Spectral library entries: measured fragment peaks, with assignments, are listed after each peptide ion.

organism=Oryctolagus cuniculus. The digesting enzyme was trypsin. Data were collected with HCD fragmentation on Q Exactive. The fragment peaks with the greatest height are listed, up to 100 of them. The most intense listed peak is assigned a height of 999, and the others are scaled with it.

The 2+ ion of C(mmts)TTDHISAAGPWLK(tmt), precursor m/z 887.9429
104.585;52 | 105.009;49 | 110.068;84 | 110.072;999 immonium H | 121.094;47 |
122.009;60 a1 | 133.862;52 | 134.341;56 | 135.079;60 | 170.594;64 |
176.355;53 | 223.155;134 int(HI-CO) | 225.098;149 int(DH-CO) | 230.170;435 cleaved tag | 236.066;62 |
242.042;85 | 251.052;57 b2 | 251.150;165 int(HI) | 253.093;174 int(DH) | 269.896;53 |
284.138;65 int(PW) | 334.088;78 b3-H2O | 336.129;87 int(TDH-H2O) | 341.159;77 int(GPW) | 354.140;93 int(TDH) |
376.275;470 y1 | 427.500;65 | 461.155;62 | 489.360;357 y2 | 490.826;62 |
502.580;54 | 559.162;114 | 576.189;506 a5 | 586.175;77 b5-H2O | 604.184;613 b5 |
608.293;66 | 674.857;64 | 689.271;101 a6 | 717.269;116 b6 | 772.488;261 y4 |
786.286;90 b7-H2O | 791.503;65 | 829.516;376 y5 | 900.547;233 y6 | 971.586;105 y7 |
1058.422;78 | 1058.621;364 y8 | 1367.772;72 | 1531.982;65
Match confidence: almost certain, 99%

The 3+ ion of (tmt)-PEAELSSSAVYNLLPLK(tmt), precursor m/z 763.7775
101.692;53 | 136.076;488 immonium Y | 157.279;61 | 161.373;63 | 193.912;59 |
215.090;61 | 226.082;72 | 228.264;122 | 230.170;214 cleaved tag | 244.094;59 |
278.113;182 int(YN) | 297.618;60 | 307.748;59 | 339.007;58 | 346.696;65 |
376.275;472 y1 | 385.218;135 | 391.196;90 int(YNL) | 419.728;94 | 428.734;182 |
489.358;207 y2 | 496.417;59 | 497.754;419 | 497.969;57 | 506.761;87 |
527.304;66 b3 | 530.034;59 | 542.278;156 | 586.412;999 y3 | 656.343;322 b4 |
699.493;139 y4 | 769.429;205 b5 | 790.060;82 | 816.409;67 | 856.461;85 b6 |
918.837;71 | 925.479;109 b7-H2O | 1012.516;93 b8-H2O | 1013.516;102 b8-H2O iso1 | 1030.522;102 b8 |
1083.550;130 b9-H2O | 1101.563;189 b9 | 1200.627;197 b10 | 1348.969;77 | 1461.003;76 |
1494.167;74 | 1599.033;82 | 1673.923;74 | 1983.572;71 | 2151.540;75 |
2153.047;96
Match confidence: almost certain, 99%

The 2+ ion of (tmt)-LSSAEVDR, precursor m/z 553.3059
102.055;87 immonium E | 105.386;17 | 112.087;106 immonium R-NH3 | 113.071;16 | 115.087;44 |
116.071;108 | 132.070;19 | 157.108;13 y1-H2O | 158.056;47 | 158.092;139 y1-NH3 |
158.130;12 | 173.150;16 | 175.119;999 y1 | 175.156;29 | 183.113;23 |
186.153;19 | 187.107;10 int(VD-CO) | 188.160;72 | 196.071;10 | 201.087;35 int(AE) |
215.102;34 int(VD) | 228.097;34 int(SSA-H2O) | 229.167;18 | 229.186;15 | 230.113;12 |
230.170;566 cleaved tag | 231.098;12 | 238.082;12 | 246.108;21 int(SSA) | 248.124;12 |
255.108;22 | 273.119;155 y2-NH3 | 288.119;32 int(SAE) | 290.146;28 y2 | 315.259;118 a1 |
330.234;18 | 343.254;123 b1 | 357.139;14 | 372.188;42 y3-NH3 | 375.151;62 int(SSAE) |
376.276;38 | 389.214;134 y3 | 402.291;19 a2 | 430.286;63 b2 | 487.270;33 |
487.303;10 | 489.324;23 a3 | 499.309;14 b3-H2O | 505.319;13 | 517.318;106 b3 |
518.257;17 y4 | 538.300;11 | 544.301;17 parent-H2O++ | 546.382;13 | 560.360;48 a4 |
561.278;13 | 570.345;18 b4-H2O | 572.268;12 y5-NH3 | 588.354;176 b4 | 589.294;24 y5 |
676.326;52 y6 | 689.402;62 a5 | 699.387;14 b5-H2O | 716.394;13 | 717.398;309 b5 |
729.397;14 | 745.348;10 y7-H2O | 763.357;143 y7 | 788.470;11 a6 | 816.467;42 b6 |
876.443;78 | 930.463;23 | 931.497;99 b7 | 933.472;23 | 946.536;15 |
947.474;137 | 948.477;339 | 951.483;146
Match confidence: almost certain, 99%

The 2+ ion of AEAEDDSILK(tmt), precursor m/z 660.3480
102.055;206 immonium E | 104.981;16 | 117.926;14 | 155.081;124 | 155.117;23 |
155.912;18 | 168.829;17 | 173.092;615 a2 | 173.128;33 | 175.156;21 |
175.788;16 | 176.159;22 | 183.076;53 b2-H2O | 184.060;32 | 185.055;24 int(DS-H2O) |
201.087;999 b2 | 203.066;39 int(DS) | 227.066;27 int(ED-H2O) | 227.102;43 | 229.139;23 |
230.170;184 cleaved tag | 231.061;71 int(DD) | 239.205;16 | 245.077;23 int(ED) | 252.990;22 |
253.081;24 | 267.097;24 | 272.124;181 b3 | 300.082;91 int(DDS-H2O) | 312.118;27 |
316.113;24 int(AED) | 318.092;67 int(DDS) | 318.958;18 | 330.269;22 | 342.093;54 |
350.155;20 | 358.124;20 | 368.110;20 | 373.171;24 a4 | 376.275;535 y1 |
385.173;34 | 393.103;19 | 401.166;26 b4 | 411.113;32 | 429.124;43 |
482.808;22 | 489.359;713 y2 | 602.442;141 y3 | 689.475;252 y4 | 804.501;89 y5 |
840.160;19 | 873.520;22 | 901.515;23 y6-H2O | 919.526;173 y6 | 929.242;21 |
1048.569;37 y7 | 1119.607;32 y8 | 1160.289;19
Match confidence: almost certain, 99%